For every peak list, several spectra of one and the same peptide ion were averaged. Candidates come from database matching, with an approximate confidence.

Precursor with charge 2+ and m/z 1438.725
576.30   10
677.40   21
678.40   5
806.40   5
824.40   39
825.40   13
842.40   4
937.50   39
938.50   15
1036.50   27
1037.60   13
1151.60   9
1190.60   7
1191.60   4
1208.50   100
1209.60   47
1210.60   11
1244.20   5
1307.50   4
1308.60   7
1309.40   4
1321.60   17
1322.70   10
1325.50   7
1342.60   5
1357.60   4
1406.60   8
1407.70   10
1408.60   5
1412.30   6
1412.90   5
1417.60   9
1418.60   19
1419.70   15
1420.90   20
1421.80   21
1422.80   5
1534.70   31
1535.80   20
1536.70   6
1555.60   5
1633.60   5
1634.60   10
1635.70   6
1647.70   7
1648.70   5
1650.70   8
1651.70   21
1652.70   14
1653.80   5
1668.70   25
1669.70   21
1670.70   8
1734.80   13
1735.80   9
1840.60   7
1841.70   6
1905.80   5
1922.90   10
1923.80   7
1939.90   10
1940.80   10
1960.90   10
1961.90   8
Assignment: LFENQLNGPESIVNIGDVLFTGTADGR
Posterior probability: 99%
Elemental formula: C126H198N34O43 | Bonds covered: 14 of 26 | Protein: Adipocyte plasma membrane-associated protein (Apmap, Q7TP48) | Order not shown by the fragments: L1-F2, N4-G8, P9-E10, V13-N14, G22-R27
Assignments: 576.30 = y6, 677.40 = y7, 678.40 = y7 iso1, 806.40 = y8-H2O, 824.40 = y8, 825.40 = y8 iso1, 842.40 = b7-NH3, 937.50 = y9, 938.50 = y9 iso1, 1036.50 = y10, 1037.60 = y10 iso1, 1151.60 = y11, 1190.60 = y12-H2O, 1208.50 = y12, 1209.60 = y12 iso1, 1244.20 = y24 2+, 1308.60 = y25 2+, 1321.60 = y13, 1322.70 = y13 iso1, 1325.50 = b12-NH3, 1342.60 = b12, 1417.60 = y14-H2O, 1418.60 = y14-NH3, 1419.70 = y14-NH3 iso1, 1534.70 = y15, 1535.80 = y15 iso1, 1555.60 = b14, 1647.70 = y16, 1648.70 = y16 iso1, 1650.70 = b15-H2O, 1651.70 = b15-NH3, 1652.70 = b15-NH3 iso1, 1668.70 = b15, 1669.70 = b15 iso1, 1734.80 = y17, 1735.80 = y17 iso1, 1922.90 = b18-NH3, 1923.80 = b18-NH3 iso1, 1939.90 = b18, 1940.80 = b18 iso1, 1960.90 = y19, 1961.90 = y19 iso1

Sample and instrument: Sample from Rattus norvegicus. These are CID spectra. MS2 resolution: low (0.5 m/z tolerance).